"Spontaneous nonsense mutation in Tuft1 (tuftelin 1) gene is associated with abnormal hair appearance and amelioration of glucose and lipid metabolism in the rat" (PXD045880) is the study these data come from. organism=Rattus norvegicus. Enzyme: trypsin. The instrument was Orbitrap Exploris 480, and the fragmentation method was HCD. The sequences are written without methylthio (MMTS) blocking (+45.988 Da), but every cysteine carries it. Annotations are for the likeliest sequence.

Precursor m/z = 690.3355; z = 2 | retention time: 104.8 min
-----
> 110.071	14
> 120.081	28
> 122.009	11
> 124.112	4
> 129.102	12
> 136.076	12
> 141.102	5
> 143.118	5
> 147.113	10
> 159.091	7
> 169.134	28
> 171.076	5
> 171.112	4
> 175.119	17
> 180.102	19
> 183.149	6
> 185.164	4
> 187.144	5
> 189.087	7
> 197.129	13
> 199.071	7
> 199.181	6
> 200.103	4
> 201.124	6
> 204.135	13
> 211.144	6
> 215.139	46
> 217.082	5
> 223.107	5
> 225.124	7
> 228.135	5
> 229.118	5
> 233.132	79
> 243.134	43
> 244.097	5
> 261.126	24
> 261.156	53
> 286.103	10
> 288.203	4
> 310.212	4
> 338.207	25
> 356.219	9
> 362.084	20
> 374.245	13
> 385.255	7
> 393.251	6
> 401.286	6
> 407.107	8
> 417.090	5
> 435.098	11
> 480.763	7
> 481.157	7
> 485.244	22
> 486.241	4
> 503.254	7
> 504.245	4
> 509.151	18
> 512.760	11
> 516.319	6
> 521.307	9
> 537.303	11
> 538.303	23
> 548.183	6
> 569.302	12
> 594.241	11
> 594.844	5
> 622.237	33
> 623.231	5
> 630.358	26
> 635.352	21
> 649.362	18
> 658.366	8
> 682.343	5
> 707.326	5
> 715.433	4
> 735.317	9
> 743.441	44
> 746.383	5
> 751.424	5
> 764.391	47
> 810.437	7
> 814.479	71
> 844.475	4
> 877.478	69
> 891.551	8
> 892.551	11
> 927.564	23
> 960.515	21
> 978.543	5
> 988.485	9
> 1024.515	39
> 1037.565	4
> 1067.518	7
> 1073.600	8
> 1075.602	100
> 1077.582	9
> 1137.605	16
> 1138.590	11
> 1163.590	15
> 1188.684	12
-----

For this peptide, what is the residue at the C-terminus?
Arginine, symbol R.

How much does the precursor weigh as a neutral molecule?
1378.656 Da, found by subtracting 1.00728 from the m/z and multiplying the difference by 2.

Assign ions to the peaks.
- y(1)+ +R, 175.119
- y(2)+ +L, 288.203
- y(3)+ +L, 401.286
- y(4)+ +D, 516.319
- y(5)+ +N, 630.358
- y(6)+ +L, 743.441
- y(7)+ +A, 814.479
- y(8)+ +L, 927.564
- y(10)+ +SC, 1163.590
- b(2)+ +ES, 217.082
- b(2)-H2O+, 199.071
- b(3)-H2O+, 286.103
- b(4)-H2O+, 435.098
- b(5)-H2O+, 548.183
- a(2)+, 189.087

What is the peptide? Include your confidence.
ESSCLALNDLLR
Estimated confidence: 99%
Further peaks fit a co-eluting peptide: M(ox)IPCDFLIPVQTQHPIR/3 at m/z 690.69, with b(2)+ 261.126, y(3)+ 385.255, y(6)+ 751.424, y(8)+ 978.543, y(9)+ 1075.602, y(10)+ 1188.684